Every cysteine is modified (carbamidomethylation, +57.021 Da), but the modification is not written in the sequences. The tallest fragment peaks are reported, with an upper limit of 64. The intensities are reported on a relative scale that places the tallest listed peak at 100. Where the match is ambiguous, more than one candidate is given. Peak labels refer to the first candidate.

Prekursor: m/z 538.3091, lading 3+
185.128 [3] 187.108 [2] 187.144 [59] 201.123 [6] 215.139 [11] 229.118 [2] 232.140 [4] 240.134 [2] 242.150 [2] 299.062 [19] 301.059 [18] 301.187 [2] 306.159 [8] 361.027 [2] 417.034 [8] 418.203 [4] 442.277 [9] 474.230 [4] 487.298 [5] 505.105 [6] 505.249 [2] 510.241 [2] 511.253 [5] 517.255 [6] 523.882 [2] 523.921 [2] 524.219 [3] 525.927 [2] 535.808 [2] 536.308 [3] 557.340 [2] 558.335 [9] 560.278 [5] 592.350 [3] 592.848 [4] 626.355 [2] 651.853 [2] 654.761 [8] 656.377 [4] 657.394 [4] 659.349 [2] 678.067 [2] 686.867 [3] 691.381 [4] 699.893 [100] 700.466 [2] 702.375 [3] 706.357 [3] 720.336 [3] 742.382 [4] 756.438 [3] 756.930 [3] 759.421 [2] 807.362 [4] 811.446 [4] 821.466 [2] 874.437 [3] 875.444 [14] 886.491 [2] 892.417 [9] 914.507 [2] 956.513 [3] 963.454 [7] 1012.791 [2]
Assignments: y4 = 487.298, y5 +A = 558.335, y8 +QEV = 914.507, y9 2+ +R = 535.808, y10 2+ +L = 592.350, y11 2+ +Q = 656.377, y12 2+ +S = 699.893, y13 2+ +I = 756.438, b2 +TI = 215.139, b8 = 956.513, y12-NH3 2+ = 691.381, a2 = 187.144, int AL = 185.128, int IS = 201.123, int EV = 229.118, int QL = 242.150, y10 2+ 13C = 592.848
Potential peptides:
#1 TISQLRQEVAALQR, probability 0.99
Modifications: none; Monoisotopic mass: 1611.9057 Da; Explained intensity: 51%; Bonds covered: 9 of 13; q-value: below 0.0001; Protein: Protein CASP (CTHT_0067910, G0SGX5); Protein positions: 546-559; Taxon: Chaetomium thermophilum; Order not shown by the fragments: Q7-E8, A11-R14

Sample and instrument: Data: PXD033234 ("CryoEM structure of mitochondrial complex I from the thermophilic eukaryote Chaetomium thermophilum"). Organism of origin: Thermochaetoides thermophila. The sample: material: purified mitochondrial complex I. Protease: trypsin. Fragmentation by HCD; spectra measured on Orbitrap Fusion Lumos.